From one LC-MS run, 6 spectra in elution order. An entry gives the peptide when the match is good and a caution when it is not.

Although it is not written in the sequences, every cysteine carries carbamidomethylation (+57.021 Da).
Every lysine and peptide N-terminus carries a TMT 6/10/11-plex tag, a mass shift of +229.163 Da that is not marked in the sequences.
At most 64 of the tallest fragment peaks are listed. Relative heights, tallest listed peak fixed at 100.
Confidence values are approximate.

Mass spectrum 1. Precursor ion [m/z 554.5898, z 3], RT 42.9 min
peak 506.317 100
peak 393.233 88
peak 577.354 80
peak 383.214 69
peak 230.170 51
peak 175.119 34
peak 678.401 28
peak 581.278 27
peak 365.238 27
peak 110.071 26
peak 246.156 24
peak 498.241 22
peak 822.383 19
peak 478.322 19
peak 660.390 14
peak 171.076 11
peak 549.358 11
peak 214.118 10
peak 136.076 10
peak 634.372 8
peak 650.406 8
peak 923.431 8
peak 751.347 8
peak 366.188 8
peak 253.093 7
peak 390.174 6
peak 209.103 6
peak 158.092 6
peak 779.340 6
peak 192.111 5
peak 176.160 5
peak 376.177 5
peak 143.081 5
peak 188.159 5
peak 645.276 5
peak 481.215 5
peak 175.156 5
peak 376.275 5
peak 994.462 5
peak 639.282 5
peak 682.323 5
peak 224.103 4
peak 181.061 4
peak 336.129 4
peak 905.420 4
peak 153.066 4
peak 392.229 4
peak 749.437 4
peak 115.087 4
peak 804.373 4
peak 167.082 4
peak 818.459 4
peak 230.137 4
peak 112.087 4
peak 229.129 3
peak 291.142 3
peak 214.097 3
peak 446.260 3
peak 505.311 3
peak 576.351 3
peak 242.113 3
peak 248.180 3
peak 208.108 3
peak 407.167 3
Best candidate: YLATAS(+79.97)TM(+15.99)DHAR - 85%; YLATAST(+79.97)M(+15.99)DHAR - 15%
The peaks do not settle the modification site.
Theoretical neutral mass: 1660.7483 Da
Explained intensity: 79%
Protein match: Myelin basic protein (MBP, P02686)
Fragment assignments (top candidate):
peak 506.317 100 <b2>
peak 393.233 88 <b1>
peak 577.354 80 <b3>
peak 383.214 69 <y3>
peak 230.170 51 <cleaved tag>
peak 175.119 34 <y1>
peak 678.401 28 <b4>
peak 581.278 27 <y5-CH4SO>
peak 365.238 27 <a1>
peak 110.071 26 <imm(H)>
peak 246.156 24 <y2>
peak 498.241 22 <y4>
peak 822.383 19 <?>
peak 478.322 19 <a2>
peak 660.390 14 <b4-H2O>
peak 171.076 11 <?>
peak 549.358 11 <a3>
peak 214.118 10 <?>
peak 136.076 10 <imm(Y)>
peak 634.372 8 <?>
peak 650.406 8 <a4>
peak 923.431 8 <?>
peak 751.347 8 <?>
peak 366.188 8 <y3-NH3>
peak 253.093 7 <int(DH)>
peak 390.174 6 <?>
peak 209.103 6 <int(HA)>
peak 158.092 6 <y1-NH3>
peak 779.340 6 <?>
peak 192.111 5 <y3²⁺>
peak 176.160 5 <?>
peak 376.177 5 <?>
peak 143.081 5 <?>
peak 188.159 5 <?>
peak 645.276 5 <y5>
peak 481.215 5 <y4-NH3>
peak 175.156 5 <?>
peak 376.275 5 <?>
peak 994.462 5 <?>
peak 639.282 5 <?>
peak 682.323 5 <y6-CH4SO>
peak 224.103 4 <?>
peak 181.061 4 <?>
peak 336.129 4 <?>
peak 905.420 4 <?>
peak 153.066 4 <?>
peak 392.229 4 <?>
peak 749.437 4 <b5>
peak 115.087 4 <?>
peak 804.373 4 <?>
peak 167.082 4 <?>
peak 818.459 4 <b6-H3PO4>
peak 230.137 4 <?>
peak 112.087 4 <imm(R-NH3)>
peak 229.129 3 <y2-NH3>
peak 291.142 3 <?>
peak 214.097 3 <?>
peak 446.260 3 <?>
peak 505.311 3 <?>
peak 576.351 3 <?>
peak 242.113 3 <?>
peak 248.180 3 <?>
peak 208.108 3 <?>
peak 407.167 3 <?>

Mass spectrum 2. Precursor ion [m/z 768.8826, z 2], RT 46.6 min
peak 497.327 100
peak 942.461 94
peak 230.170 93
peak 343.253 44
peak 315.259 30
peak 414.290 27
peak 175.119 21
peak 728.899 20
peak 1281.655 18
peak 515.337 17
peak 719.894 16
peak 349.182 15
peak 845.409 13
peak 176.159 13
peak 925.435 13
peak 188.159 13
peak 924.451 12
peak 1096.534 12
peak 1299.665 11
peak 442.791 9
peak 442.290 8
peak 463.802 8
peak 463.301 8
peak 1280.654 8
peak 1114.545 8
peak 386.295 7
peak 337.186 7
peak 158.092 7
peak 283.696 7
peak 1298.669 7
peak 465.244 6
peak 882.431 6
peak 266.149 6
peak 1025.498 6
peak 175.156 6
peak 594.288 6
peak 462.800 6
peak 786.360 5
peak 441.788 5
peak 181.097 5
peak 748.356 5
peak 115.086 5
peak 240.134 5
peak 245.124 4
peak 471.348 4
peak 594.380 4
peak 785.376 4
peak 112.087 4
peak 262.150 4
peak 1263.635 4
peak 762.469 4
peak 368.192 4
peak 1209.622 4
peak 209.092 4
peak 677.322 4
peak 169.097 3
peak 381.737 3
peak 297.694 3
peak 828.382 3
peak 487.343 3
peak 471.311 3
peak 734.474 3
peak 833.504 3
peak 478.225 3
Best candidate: LAT(+79.97)PPAAQESSR - 99%
Theoretical neutral mass: 1535.7548 Da
Explained intensity: 72%
Protein match: Helicase ARIP4 (RAD54L2, Q9Y4B4)
Fragment assignments:
peak 497.327 100 <b3-H3PO4>
peak 942.461 94 <y9>
peak 230.170 93 <cleaved tag>
peak 343.253 44 <b1>
peak 315.259 30 <a1>
peak 414.290 27 <b2>
peak 175.119 21 <y1>
peak 728.899 20 <?>
peak 1281.655 18 <?>
peak 515.337 17 <?>
peak 719.894 16 <precursor-H3PO4²⁺>
peak 349.182 15 <y3>
peak 845.409 13 <y8>
peak 176.159 13 <?>
peak 925.435 13 <y9-NH3>
peak 188.159 13 <?>
peak 924.451 12 <y9-H2O>
peak 1096.534 12 <y11-H3PO4>
peak 1299.665 11 <?>
peak 442.791 9 <?>
peak 442.290 8 <?>
peak 463.802 8 <?>
peak 463.301 8 <?>
peak 1280.654 8 <?>
peak 1114.545 8 <?>
peak 386.295 7 <a2>
peak 337.186 7 <int(PPAA)>
peak 158.092 7 <y1-NH3>
peak 283.696 7 <?>
peak 1298.669 7 <?>
peak 465.244 6 <int(PPAAQ)>
peak 882.431 6 <?>
peak 266.149 6 <int(PPA)>
peak 1025.498 6 <y10-H3PO4>
peak 175.156 6 <?>
peak 594.288 6 <int(PPAAQE)>
peak 462.800 6 <?>
peak 786.360 5 <?>
peak 441.788 5 <?>
peak 181.097 5 <?>
peak 748.356 5 <y7>
peak 115.086 5 <?>
peak 240.134 5 <int(PAA)>
peak 245.124 4 <y2-NH3>
peak 471.348 4 <?>
peak 594.380 4 <b4-H3PO4>
peak 785.376 4 <?>
peak 112.087 4 <imm(R-NH3)>
peak 262.150 4 <y2>
peak 1263.635 4 <?>
peak 762.469 4 <b6-H3PO4>
peak 368.192 4 <int(PAAQ)>
peak 1209.622 4 <?>
peak 209.092 4 <?>
peak 677.322 4 <y6>
peak 169.097 3 <int(PA)>
peak 381.737 3 <?>
peak 297.694 3 <?>
peak 828.382 3 <y8-NH3>
peak 487.343 3 <?>
peak 471.311 3 <?>
peak 734.474 3 <?>
peak 833.504 3 <b7-H3PO4>
peak 478.225 3 <y4>

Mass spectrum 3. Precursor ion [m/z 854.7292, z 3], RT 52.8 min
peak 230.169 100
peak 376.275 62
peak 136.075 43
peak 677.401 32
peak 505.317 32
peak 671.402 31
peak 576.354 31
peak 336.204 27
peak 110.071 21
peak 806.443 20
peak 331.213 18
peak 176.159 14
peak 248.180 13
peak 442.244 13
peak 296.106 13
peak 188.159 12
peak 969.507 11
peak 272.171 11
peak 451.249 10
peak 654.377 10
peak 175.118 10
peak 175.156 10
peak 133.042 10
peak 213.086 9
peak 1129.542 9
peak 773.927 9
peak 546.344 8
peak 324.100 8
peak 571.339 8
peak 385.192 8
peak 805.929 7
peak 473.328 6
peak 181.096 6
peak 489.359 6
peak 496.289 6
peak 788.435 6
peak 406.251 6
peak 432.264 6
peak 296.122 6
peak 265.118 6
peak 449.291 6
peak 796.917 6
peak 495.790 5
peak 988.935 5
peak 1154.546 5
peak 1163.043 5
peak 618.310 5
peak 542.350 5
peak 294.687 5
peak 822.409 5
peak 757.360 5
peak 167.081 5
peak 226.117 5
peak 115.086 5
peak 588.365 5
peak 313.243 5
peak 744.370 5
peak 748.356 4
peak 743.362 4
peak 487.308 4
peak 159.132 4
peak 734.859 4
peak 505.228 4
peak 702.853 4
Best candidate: TTRT(+79.97)PDTSTYCYETAEK - 99%
Theoretical neutral mass: 2561.1762 Da
Explained intensity: 66%
Protein match: Microtubule-associated protein 1B (MAP1B, P46821)
Fragment assignments:
peak 230.169 100 <cleaved tag>
peak 376.275 62 <y1>
peak 136.075 43 <imm(Y)>
peak 677.401 32 <y4>
peak 505.317 32 <y2>
peak 671.402 31 <b4-H3PO4>
peak 576.354 31 <y3>
peak 336.204 27 <b4-H3PO4²⁺>
peak 110.071 21 <?>
peak 806.443 20 <y5>
peak 331.213 18 <b1>
peak 176.159 14 <?>
peak 248.180 13 <?>
peak 442.244 13 <b6-H3PO4²⁺>
peak 296.106 13 <int(YC-CO)>
peak 188.159 12 <?>
peak 969.507 11 <y6>
peak 272.171 11 <?>
peak 451.249 10 <?>
peak 654.377 10 <?>
peak 175.118 10 <?>
peak 175.156 10 <?>
peak 133.042 10 <imm(C(cam))>
peak 213.086 9 <int(PD)>
peak 1129.542 9 <y7>
peak 773.927 9 <?>
peak 546.344 8 <?>
peak 324.100 8 <int(YC)>
peak 571.339 8 <b3-NH3>
peak 385.192 8 <b4²⁺>
peak 805.929 7 <?>
peak 473.328 6 <?>
peak 181.096 6 <?>
peak 489.359 6 <?>
peak 496.289 6 <?>
peak 788.435 6 <y5-H2O>
peak 406.251 6 <?>
peak 432.264 6 <b2>
peak 296.122 6 <?>
peak 265.118 6 <int(TY)>
peak 449.291 6 <?>
peak 796.917 6 <?>
peak 495.790 5 <?>
peak 988.935 5 <?>
peak 1154.546 5 <?>
peak 1163.043 5 <?>
peak 618.310 5 <?>
peak 542.350 5 <?>
peak 294.687 5 <b3²⁺>
peak 822.409 5 <?>
peak 757.360 5 <?>
peak 167.081 5 <?>
peak 226.117 5 <?>
peak 115.086 5 <?>
peak 588.365 5 <b3>
peak 313.243 5 <?>
peak 744.370 5 <?>
peak 748.356 4 <b11-H3PO4²⁺>
peak 743.362 4 <?>
peak 487.308 4 <y2-H2O>
peak 159.132 4 <?>
peak 734.859 4 <?>
peak 505.228 4 <?>
peak 702.853 4 <?>

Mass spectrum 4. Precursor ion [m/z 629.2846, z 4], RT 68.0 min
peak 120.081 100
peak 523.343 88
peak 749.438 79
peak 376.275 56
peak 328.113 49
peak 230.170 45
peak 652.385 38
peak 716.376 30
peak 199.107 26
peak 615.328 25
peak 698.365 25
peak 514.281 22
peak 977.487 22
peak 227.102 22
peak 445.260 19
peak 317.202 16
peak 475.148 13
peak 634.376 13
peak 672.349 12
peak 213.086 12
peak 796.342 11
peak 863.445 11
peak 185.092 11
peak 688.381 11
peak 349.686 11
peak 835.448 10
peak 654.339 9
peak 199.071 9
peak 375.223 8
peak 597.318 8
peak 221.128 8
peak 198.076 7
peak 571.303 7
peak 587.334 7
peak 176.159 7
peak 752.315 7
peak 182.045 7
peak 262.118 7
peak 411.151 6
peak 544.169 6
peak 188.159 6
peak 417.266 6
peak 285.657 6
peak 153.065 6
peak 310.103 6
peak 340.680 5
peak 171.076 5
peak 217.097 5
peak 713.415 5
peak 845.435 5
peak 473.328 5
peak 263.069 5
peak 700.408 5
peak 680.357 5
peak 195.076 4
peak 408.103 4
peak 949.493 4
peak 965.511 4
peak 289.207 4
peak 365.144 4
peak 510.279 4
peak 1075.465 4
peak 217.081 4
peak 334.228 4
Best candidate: SQS(+79.97)TTFNPDDM(+15.99)SEPEFK - 85%; SQST(+79.97)TFNPDDM(+15.99)SEPEFK - 10%
The peaks do not settle the modification site.
Theoretical neutral mass: 2513.1075 Da
Explained intensity: 76%
Protein match: Liprin-beta-1 (PPFIBP1, Q86W92)
Fragment assignments (top candidate):
peak 120.081 100 <imm(F)>
peak 523.343 88 <y2>
peak 749.438 79 <y4>
peak 376.275 56 <y1>
peak 328.113 49 <int(PDD)>
peak 230.170 45 <cleaved tag>
peak 652.385 38 <y3>
peak 716.376 30 <b5-H3PO4>
peak 199.107 26 <int(EP-CO)>
peak 615.328 25 <b4-H3PO4>
peak 698.365 25 <?>
peak 514.281 22 <b3-H3PO4>
peak 977.487 22 <b7-H3PO4>
peak 227.102 22 <int(EP)>
peak 445.260 19 <b2>
peak 317.202 16 <b1>
peak 475.148 13 <int(PDDM(+15.99))>
peak 634.376 13 <y3-H2O>
peak 672.349 12 <?>
peak 213.086 12 <int(PD)>
peak 796.342 11 <b5-H2O>
peak 863.445 11 <b6-H3PO4>
peak 185.092 11 <int(PD-CO)>
peak 688.381 11 <?>
peak 349.686 11 <?>
peak 835.448 10 <?>
peak 654.339 9 <?>
peak 199.071 9 <int(SE-H2O)>
peak 375.223 8 <y4²⁺>
peak 597.318 8 <?>
peak 221.128 8 <?>
peak 198.076 7 <?>
peak 571.303 7 <?>
peak 587.334 7 <?>
peak 176.159 7 <?>
peak 752.315 7 <?>
peak 182.045 7 <?>
peak 262.118 7 <int(FN)>
peak 411.151 6 <?>
peak 544.169 6 <?>
peak 188.159 6 <?>
peak 417.266 6 <a2>
peak 285.657 6 <?>
peak 153.065 6 <?>
peak 310.103 6 <?>
peak 340.680 5 <?>
peak 171.076 5 <?>
peak 217.097 5 <?>
peak 713.415 5 <?>
peak 845.435 5 <?>
peak 473.328 5 <?>
peak 263.069 5 <int(DM(+15.99))>
peak 700.408 5 <?>
peak 680.357 5 <?>
peak 195.076 4 <?>
peak 408.103 4 <?>
peak 949.493 4 <?>
peak 965.511 4 <y6>
peak 289.207 4 <a1>
peak 365.144 4 <?>
peak 510.279 4 <?>
peak 1075.465 4 <b7>
peak 217.081 4 <int(SE)>
peak 334.228 4 <?>

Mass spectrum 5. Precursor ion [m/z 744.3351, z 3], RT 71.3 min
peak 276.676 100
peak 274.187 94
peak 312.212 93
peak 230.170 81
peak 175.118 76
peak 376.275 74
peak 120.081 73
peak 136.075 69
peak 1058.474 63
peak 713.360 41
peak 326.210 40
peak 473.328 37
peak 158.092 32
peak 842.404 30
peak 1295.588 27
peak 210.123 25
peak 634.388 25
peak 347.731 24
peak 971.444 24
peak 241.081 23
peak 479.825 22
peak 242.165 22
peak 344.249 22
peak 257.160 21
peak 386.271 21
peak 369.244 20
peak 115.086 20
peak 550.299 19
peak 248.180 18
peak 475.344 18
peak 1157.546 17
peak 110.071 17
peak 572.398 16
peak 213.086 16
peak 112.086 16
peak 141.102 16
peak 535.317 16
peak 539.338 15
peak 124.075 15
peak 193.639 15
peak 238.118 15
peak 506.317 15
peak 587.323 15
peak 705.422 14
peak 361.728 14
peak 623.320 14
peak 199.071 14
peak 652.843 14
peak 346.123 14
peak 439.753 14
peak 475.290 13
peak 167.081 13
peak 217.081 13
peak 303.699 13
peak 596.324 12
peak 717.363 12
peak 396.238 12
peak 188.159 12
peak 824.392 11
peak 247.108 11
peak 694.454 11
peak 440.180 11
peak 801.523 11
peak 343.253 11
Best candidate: RPS(+79.97)VASS(+79.97)VSEEYFEVR - 55%; RPS(+79.97)VAS(+79.97)SVSEEYFEVR - 40%
The peaks do not settle the modification site.
Protein match: Protein FAM83G (FAM83G, A6ND36)
Fragment assignments (top candidate):
peak 276.676 100 <b3-H3PO4²⁺>
peak 274.187 94 <y2>
peak 312.212 93 <?>
peak 230.170 81 <cleaved tag>
peak 175.118 76 <y1>
peak 376.275 74 <?>
peak 120.081 73 <imm(F)>
peak 136.075 69 <imm(Y)>
peak 1058.474 63 <y8>
peak 713.360 41 <y5>
peak 326.210 40 <b4-H3PO4²⁺>
peak 473.328 37 <?>
peak 158.092 32 <y1-NH3>
peak 842.404 30 <y6>
peak 1295.588 27 <?>
peak 210.123 25 <?>
peak 634.388 25 <?>
peak 347.731 24 <?>
peak 971.444 24 <y7>
peak 241.081 23 <?>
peak 479.825 22 <?>
peak 242.165 22 <b2²⁺>
peak 344.249 22 <?>
peak 257.160 21 <y2-NH3>
peak 386.271 21 <b1>
peak 369.244 20 <?>
peak 115.086 20 <?>
peak 550.299 19 <y4>
peak 248.180 18 <?>
peak 475.344 18 <?>
peak 1157.546 17 <y9>
peak 110.071 17 <?>
peak 572.398 16 <?>
peak 213.086 16 <?>
peak 112.086 16 <imm(R-NH3)>
peak 141.102 16 <?>
peak 535.317 16 <?>
peak 539.338 15 <?>
peak 124.075 15 <?>
peak 193.639 15 <b1²⁺>
peak 238.118 15 <?>
peak 506.317 15 <?>
peak 587.323 15 <?>
peak 705.422 14 <?>
peak 361.728 14 <b5-H3PO4²⁺>
peak 623.320 14 <?>
peak 199.071 14 <int(SE-H2O)>
peak 652.843 14 <?>
peak 346.123 14 <int(SEE)>
peak 439.753 14 <?>
peak 475.290 13 <?>
peak 167.081 13 <?>
peak 217.081 13 <int(SE)>
peak 303.699 13 <?>
peak 596.324 12 <?>
peak 717.363 12 <?>
peak 396.238 12 <?>
peak 188.159 12 <?>
peak 824.392 11 <y6-H2O>
peak 247.108 11 <?>
peak 694.454 11 <?>
peak 440.180 11 <int(EYF)>
peak 801.523 11 <?>
peak 343.253 11 <?>

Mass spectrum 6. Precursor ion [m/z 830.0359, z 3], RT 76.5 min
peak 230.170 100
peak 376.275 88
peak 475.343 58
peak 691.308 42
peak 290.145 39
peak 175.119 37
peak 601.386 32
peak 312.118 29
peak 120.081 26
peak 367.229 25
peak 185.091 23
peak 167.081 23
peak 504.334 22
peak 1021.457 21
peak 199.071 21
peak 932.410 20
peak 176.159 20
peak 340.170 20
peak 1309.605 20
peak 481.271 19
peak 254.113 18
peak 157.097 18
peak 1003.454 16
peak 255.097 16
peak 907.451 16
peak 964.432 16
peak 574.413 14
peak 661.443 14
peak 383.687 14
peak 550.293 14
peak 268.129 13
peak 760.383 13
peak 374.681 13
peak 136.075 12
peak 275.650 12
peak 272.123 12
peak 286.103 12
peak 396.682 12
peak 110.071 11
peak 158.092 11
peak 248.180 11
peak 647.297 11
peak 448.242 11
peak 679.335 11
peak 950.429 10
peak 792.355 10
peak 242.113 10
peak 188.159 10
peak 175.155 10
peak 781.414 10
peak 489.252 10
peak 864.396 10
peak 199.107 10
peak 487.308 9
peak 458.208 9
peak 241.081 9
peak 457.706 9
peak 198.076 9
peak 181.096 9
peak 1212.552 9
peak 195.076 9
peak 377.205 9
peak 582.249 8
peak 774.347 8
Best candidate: HNS(+79.97)ESESVPSSMFILEDDR - 98%
Theoretical neutral mass: 2487.0828 Da
Explained intensity: 38%
Protein match: Rapamycin-insensitive companion of mTOR (RICTOR, Q6R327)
Fragment assignments:
peak 230.170 100 <cleaved tag>
peak 376.275 88 <?>
peak 475.343 58 <?>
peak 691.308 42 <?>
peak 290.145 39 <y2>
peak 175.119 37 <y1>
peak 601.386 32 <?>
peak 312.118 29 <?>
peak 120.081 26 <imm(F)>
peak 367.229 25 <b1>
peak 185.091 23 <?>
peak 167.081 23 <?>
peak 504.334 22 <?>
peak 1021.457 21 <y8-NH3>
peak 199.071 21 <?>
peak 932.410 20 <?>
peak 176.159 20 <?>
peak 340.170 20 <b4-H3PO4²⁺>
peak 1309.605 20 <y11>
peak 481.271 19 <b2>
peak 254.113 18 <int(PSS-H2O)>
peak 157.097 18 <?>
peak 1003.454 16 <?>
peak 255.097 16 <?>
peak 907.451 16 <y7>
peak 964.432 16 <?>
peak 574.413 14 <?>
peak 661.443 14 <?>
peak 383.687 14 <b5-H3PO4²⁺>
peak 550.293 14 <b3-H3PO4>
peak 268.129 13 <?>
peak 760.383 13 <y6>
peak 374.681 13 <?>
peak 136.075 12 <?>
peak 275.650 12 <b3-H3PO4²⁺>
peak 272.123 12 <int(PSS)>
peak 286.103 12 <?>
peak 396.682 12 <?>
peak 110.071 11 <imm(H)>
peak 158.092 11 <y1-NH3>
peak 248.180 11 <?>
peak 647.297 11 <y5>
peak 448.242 11 <?>
peak 679.335 11 <b4-H3PO4>
peak 950.429 10 <?>
peak 792.355 10 <?>
peak 242.113 10 <?>
peak 188.159 10 <?>
peak 175.155 10 <?>
peak 781.414 10 <?>
peak 489.252 10 <?>
peak 864.396 10 <?>
peak 199.107 10 <?>
peak 487.308 9 <?>
peak 458.208 9 <?>
peak 241.081 9 <?>
peak 457.706 9 <?>
peak 198.076 9 <?>
peak 181.096 9 <?>
peak 1212.552 9 <y10>
peak 195.076 9 <?>
peak 377.205 9 <?>
peak 582.249 8 <?>
peak 774.347 8 <?>

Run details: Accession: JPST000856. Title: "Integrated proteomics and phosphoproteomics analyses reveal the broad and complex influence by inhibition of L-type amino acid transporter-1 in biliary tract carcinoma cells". Derived from Homo sapiens. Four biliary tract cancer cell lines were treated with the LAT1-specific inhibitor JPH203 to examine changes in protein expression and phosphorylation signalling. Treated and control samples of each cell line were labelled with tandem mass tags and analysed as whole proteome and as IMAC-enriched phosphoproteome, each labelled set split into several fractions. Recorded for this sample: strain: KKU-100; material: biliary tract cancer cells; extract: IMAC phosphopeptide enrichment. Proteolysis: trypsin. The measurements were made on Q Exactive.